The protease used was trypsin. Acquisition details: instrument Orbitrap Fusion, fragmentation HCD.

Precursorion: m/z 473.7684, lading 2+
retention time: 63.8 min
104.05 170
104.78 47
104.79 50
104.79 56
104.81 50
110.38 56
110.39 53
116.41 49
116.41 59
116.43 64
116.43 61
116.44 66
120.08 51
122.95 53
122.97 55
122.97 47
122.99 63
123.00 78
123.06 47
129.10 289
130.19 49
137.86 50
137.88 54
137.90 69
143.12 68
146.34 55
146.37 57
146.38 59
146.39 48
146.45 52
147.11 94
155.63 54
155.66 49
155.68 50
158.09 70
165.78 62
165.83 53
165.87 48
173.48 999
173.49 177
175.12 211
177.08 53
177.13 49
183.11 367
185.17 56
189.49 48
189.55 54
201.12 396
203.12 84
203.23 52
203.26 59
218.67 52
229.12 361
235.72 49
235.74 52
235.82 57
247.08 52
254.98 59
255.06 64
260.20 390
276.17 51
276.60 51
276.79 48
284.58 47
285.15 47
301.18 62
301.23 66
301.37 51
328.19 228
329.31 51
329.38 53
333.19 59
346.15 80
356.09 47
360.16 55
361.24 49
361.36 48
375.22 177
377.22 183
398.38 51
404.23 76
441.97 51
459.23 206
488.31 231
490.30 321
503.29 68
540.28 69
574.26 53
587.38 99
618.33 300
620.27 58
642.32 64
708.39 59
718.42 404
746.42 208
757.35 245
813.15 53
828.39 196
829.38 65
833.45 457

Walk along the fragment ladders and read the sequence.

The neutral mass of the precursor (m/z 473.7684, 2+) is 945.522 Da.

y series, C-terminal end first, starting from the mass of water plus a proton (19.018):
y1 147.11: +128.09 = K
y2 260.20: +113.09 = L/I
y3 375.22: +115.02 = D
y4 488.31: +113.09 = L/I
y5 587.38: +99.07 = V
y6 718.42: +131.04 = M
y7 833.45: +115.03 = D
The last y ion falls 113.08 short of MH+, which corresponds to L/I

b series, read from the N-terminus, beginning at a proton (1.007):
b2 229.12: +228.11 = possibly D + L/I, or E + V, or M + P
b3 360.16: +131.04 = M
b4 459.23: +99.07 = V

With a calculated mass of 945.521 Da, LDMVLDLK is the matched peptide. The mass differences alone cannot distinguish L from I.

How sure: near certain, 99%
Fragment assignments:
104.05,imm(M)
129.10,y1-H2O
147.11,y1
201.12,a2
229.12,b2
260.20,y2
328.19,internal VLD
346.15,internal DMV
360.16,b3
375.22,y3
459.23,b4
488.31,y4
587.38,y5
718.42,y6
833.45,y7
Probably mixed in: EVIDAFKDVASAR (3+, m/z 474.25): y1 175.12, y3 333.19, y4 404.23, y5 503.29, y6 618.33, y7 746.42